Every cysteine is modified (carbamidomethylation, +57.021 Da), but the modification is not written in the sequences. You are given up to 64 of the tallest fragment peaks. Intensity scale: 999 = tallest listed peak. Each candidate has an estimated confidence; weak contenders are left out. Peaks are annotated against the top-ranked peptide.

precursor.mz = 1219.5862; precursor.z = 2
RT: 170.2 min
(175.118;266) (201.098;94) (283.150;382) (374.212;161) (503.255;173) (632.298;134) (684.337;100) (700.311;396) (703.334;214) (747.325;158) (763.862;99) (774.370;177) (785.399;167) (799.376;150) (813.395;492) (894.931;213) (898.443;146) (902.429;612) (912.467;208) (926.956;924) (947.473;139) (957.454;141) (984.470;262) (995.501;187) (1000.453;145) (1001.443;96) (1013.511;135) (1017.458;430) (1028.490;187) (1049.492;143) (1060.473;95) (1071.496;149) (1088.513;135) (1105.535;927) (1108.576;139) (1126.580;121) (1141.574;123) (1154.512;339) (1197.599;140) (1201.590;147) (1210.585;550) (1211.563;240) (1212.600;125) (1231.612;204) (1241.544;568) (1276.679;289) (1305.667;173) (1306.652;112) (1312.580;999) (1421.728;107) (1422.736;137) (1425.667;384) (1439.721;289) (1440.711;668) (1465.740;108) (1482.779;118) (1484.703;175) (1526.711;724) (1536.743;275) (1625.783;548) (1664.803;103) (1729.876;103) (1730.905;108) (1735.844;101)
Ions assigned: 1312.58 y13, 1105.54 y22 2+, 926.96 y19 2+, 1526.71 y15, 902.43 y9, 1241.54 y12, 1210.59 parent-H2O 2+, 1625.78 y16, 813.40 b8, 1017.46 y10, 700.31 b7, 1425.67 y14, 1154.51 y11, 1536.74 b15, 175.12 y1, 984.47 y20 2+, 703.33 y6, 894.93 b19-H2O 2+, 912.47 b9, 995.50 b10-H2O, 774.37 y7, 503.26 y4, 785.40 a8, 374.21 y3, 898.44 y18 2+, 1108.58 b11-H2O, 1422.74 b14 M+1, 1013.51 b10, 632.30 y5, 1421.73 b14, 1664.80 b17, 1735.84 b18, 763.86 y15 2+
Possible sequences:
#1 IDIEDGGIVTIASHDGAAAEEAQR (0.99)
Modified residues: none
Chemical formula: C101H164N30O40
Precursor error: -5.8 ppm
Intensity explained: 68%
Observed mass: 2437.158 Da

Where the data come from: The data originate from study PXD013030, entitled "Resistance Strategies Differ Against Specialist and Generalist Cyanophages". The sample: organism: Synechococcus; treatment: cyanophage infection. The digesting enzyme was trypsin. Spectra from Q Exactive, fragmentation method HCD.